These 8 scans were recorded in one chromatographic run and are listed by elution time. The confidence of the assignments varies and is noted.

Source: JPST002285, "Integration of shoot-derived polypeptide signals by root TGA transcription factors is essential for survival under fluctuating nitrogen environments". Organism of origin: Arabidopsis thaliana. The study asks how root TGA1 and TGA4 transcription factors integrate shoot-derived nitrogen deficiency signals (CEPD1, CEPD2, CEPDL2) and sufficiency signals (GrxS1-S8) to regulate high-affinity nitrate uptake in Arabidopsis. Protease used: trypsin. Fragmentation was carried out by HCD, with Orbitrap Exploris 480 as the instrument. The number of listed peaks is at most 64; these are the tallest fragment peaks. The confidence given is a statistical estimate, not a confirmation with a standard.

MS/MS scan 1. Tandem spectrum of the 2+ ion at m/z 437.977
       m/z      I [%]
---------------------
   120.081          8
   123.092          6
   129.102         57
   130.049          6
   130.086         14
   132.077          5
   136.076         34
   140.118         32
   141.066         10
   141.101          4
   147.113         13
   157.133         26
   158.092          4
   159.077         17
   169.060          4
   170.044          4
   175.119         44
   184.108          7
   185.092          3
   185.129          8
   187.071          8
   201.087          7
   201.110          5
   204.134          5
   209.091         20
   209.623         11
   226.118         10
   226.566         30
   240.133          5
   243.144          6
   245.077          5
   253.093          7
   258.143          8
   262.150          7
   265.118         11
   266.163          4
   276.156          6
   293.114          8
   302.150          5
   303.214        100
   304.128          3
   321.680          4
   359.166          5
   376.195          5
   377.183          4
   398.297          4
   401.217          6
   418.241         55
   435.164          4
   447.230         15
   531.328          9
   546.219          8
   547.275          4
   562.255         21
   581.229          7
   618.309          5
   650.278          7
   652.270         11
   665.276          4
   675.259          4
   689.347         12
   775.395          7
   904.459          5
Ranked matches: no peptide assigned

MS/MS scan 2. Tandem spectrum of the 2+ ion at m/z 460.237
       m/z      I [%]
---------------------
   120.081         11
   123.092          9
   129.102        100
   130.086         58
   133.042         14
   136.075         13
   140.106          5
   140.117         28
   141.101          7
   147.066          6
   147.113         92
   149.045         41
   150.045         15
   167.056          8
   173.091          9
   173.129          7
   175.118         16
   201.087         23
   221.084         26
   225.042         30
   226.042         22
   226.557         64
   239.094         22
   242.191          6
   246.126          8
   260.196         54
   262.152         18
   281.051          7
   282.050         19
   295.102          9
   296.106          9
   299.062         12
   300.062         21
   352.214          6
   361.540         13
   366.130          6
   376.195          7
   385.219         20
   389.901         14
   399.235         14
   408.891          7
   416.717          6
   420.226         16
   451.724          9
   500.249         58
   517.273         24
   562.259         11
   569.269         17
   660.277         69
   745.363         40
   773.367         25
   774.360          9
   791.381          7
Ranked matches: {"RLDDC(+57.02)LK": "35%"}
Peak annotations:
* 147.113 = y1
* 260.196 = y2
* 420.226 = y3
* 385.219 = b3
* 500.249 = b4
* 660.277 = b5
* 773.367 = b6
* 129.102 = y1-H2O
* 130.086 = y1-NH3
* 745.363 = y6-H2O
* 451.724 = prec-NH3²⁺
* 133.042 = immonium C(cam)

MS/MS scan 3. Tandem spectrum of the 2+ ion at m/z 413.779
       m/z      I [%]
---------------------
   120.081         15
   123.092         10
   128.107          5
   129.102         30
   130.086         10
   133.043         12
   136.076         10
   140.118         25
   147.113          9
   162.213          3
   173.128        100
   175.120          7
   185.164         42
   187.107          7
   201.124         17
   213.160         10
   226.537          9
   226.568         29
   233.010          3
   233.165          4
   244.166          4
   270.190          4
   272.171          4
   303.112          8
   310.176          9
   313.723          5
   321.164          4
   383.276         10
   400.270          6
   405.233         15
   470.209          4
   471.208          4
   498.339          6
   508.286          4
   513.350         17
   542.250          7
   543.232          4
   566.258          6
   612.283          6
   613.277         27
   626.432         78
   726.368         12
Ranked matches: {"SLLLKPR": "35%", "SIIIKPR": "35%"}
Mass alone cannot separate the I and L versions.
Peak annotations under the best match:
* 175.120 = y1
* 272.171 = y2
* 400.270 = y3
* 513.350 = y4
* 626.432 = y5
* 313.723 = y5²⁺
* 201.124 = b2
* 173.128 = a2

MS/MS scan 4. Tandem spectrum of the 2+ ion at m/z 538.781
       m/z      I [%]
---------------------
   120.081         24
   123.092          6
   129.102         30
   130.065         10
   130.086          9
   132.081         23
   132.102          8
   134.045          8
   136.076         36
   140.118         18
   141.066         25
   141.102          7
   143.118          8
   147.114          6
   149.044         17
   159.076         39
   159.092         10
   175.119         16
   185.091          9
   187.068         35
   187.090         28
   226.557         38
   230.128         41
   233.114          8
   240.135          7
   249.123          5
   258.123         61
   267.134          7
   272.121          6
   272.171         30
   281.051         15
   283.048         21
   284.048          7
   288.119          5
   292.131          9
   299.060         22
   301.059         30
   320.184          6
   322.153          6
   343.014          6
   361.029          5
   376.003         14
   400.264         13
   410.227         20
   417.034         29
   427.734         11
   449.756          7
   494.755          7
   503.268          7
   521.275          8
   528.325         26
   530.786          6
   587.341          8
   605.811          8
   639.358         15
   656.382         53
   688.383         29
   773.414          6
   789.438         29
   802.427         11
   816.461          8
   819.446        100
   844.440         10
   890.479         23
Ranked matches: {"WAGQM(+15.99)AVGLK": "30%"}
Peak annotations:
* 147.114 = y1
* 819.446 = y8
* 410.227 = y8²⁺
* 890.479 = y9
* 258.123 = b2
* 129.102 = y1-H2O
* 130.086 = y1-NH3
* 802.427 = y8-NH3
* 230.128 = a2
* 159.092 = immonium W

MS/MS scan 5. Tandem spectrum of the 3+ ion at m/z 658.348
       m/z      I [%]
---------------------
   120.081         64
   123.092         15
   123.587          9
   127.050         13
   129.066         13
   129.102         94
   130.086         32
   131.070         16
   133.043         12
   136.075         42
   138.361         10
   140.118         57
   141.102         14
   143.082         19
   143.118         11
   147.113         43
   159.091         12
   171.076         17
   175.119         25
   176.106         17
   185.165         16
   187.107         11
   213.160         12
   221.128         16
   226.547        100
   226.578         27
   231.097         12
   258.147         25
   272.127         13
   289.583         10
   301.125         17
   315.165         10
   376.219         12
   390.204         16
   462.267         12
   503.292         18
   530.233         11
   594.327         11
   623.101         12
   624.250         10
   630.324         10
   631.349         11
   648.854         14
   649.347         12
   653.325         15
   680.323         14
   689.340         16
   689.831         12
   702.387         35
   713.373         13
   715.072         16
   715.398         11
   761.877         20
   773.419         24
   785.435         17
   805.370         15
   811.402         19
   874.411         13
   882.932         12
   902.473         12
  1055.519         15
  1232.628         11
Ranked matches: {"LKASPTDGLSTEAAQLSQR": "90%"}
Chemical formula: C82H141N25O31
Calculated mass: 1972.0225 Da
Share of listed intensity explained: 12%
Peak annotations:
* 175.119 = y1
* 390.204 = y3
* 503.292 = y4
* 631.349 = y5
* 702.387 = y6
* 773.419 = y7
* 902.473 = y8
* 713.373 = b7

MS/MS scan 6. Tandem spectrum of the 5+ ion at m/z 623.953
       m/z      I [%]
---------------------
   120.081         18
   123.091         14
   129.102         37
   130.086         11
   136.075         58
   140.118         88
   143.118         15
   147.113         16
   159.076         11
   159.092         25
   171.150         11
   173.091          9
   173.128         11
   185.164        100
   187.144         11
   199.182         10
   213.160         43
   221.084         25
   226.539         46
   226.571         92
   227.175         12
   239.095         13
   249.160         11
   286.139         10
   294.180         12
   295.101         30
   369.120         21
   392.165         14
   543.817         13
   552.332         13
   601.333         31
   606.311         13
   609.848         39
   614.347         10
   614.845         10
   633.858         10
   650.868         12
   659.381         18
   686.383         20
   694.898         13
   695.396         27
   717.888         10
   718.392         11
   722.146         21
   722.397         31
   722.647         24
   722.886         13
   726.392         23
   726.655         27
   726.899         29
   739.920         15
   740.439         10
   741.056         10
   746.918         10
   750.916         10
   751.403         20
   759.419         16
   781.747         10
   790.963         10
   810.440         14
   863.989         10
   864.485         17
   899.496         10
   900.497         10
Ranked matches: unidentified

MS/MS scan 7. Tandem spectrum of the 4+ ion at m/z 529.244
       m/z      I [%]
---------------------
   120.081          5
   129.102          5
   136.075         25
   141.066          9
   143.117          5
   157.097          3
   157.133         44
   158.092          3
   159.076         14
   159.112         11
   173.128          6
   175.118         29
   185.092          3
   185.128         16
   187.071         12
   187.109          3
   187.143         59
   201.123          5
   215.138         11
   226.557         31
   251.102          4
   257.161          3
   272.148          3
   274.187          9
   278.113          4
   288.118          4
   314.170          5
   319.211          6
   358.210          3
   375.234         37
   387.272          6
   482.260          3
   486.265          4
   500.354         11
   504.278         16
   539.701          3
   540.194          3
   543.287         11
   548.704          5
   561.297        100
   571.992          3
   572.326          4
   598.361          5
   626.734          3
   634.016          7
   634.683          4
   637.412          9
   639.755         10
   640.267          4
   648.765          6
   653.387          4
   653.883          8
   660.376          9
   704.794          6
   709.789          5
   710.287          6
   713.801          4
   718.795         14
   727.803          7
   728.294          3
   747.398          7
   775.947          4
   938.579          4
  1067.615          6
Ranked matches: unknown
Seems to contain ions of: TLADYNIQKESTLHLVLR (4+), giving y1 175.118, b2 215.138, y3 387.272, y4 500.354, y5 637.412, y8 938.579, y9 1067.615

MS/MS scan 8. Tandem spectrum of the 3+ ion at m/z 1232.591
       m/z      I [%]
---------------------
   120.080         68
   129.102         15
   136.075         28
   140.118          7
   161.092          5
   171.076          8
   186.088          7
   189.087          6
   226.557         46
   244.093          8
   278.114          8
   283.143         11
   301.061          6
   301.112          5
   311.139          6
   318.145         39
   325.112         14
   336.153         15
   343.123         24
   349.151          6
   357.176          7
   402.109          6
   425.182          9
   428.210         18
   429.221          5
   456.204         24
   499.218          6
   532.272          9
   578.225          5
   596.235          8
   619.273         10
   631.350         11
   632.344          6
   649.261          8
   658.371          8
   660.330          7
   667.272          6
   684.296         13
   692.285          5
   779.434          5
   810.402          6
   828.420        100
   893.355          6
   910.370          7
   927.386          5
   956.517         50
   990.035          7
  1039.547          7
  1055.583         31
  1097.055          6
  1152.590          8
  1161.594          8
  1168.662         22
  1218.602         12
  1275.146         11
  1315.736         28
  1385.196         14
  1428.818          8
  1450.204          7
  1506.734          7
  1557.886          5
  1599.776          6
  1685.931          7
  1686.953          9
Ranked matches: {"STFYNANEGYLDQDTGSFGAEIFIVKPAQQQEK": "99%"}
Chemical formula: C165H243N41O56
Calculated mass: 3694.7427 Da
Share of listed intensity explained: 71%
Peak annotations:
* 532.272 = y4
* 660.330 = y5
* 828.420 = y7
* 956.517 = y8
* 1055.583 = y9
* 1168.662 = y10
* 1315.736 = y11
* 658.371 = y11²⁺
* 1428.818 = y12
* 779.434 = y13²⁺
* 1685.931 = y15
* 1039.547 = y19²⁺
* 1097.055 = y20²⁺
* 1218.602 = y22²⁺
* 1275.146 = y23²⁺
* 1385.196 = y25²⁺
* 1506.734 = y27²⁺
* 189.087 = b2
* 336.153 = b3
* 499.218 = b4
* 684.296 = b6
* 927.386 = b8
* 129.102 = y1-H2O
* 810.402 = y7-H2O
* 171.076 = b2-H2O
* 318.145 = b3-H2O
* 596.235 = b5-NH3
* 667.272 = b6-NH3
* 161.092 = a2
* 186.088 = int(NA)
* 244.093 = int(NE)
* 278.114 = int(YN)
* 283.143 = int(FY-CO)
* 301.112 = int(NEG)
* 311.139 = int(FY)
* 349.151 = int(YNA)
* 357.176 = int(LDQ)
* 425.182 = int(FYN)
* 120.080 = immonium F
* 136.075 = immonium Y